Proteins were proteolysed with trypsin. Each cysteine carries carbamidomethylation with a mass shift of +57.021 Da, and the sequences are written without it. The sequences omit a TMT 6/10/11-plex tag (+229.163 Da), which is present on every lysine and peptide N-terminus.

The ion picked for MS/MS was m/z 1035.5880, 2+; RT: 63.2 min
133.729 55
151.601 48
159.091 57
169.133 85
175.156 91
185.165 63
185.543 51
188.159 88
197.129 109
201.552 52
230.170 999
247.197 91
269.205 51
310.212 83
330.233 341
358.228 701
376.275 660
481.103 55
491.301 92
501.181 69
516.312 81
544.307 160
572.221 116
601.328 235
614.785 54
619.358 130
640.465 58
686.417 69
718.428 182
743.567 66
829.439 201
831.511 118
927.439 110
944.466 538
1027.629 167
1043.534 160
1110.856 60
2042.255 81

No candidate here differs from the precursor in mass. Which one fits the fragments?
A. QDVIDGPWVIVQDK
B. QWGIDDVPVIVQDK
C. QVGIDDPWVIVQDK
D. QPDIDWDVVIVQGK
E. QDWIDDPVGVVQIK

Result: B, QWGIDDVPVIVQDK. In terms of matched b and y ions, the counts are 6 for A, 12 for B, 6 for C, 2 for D and 2 for E.

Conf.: 99%
Peak labels:
y1	376.275
y2	491.301
y3	619.358
y4	718.428
y5	831.511
y7	1027.629
b1	358.228
b2	544.307
b3	601.328
b5	829.439
b6	944.466
b7	1043.534
b6-17	927.439
a1	330.233
a2	516.312
int. VP-28	169.133
int. VP	197.129
int. PVI	310.212
W immonium	159.091
whole tag	230.170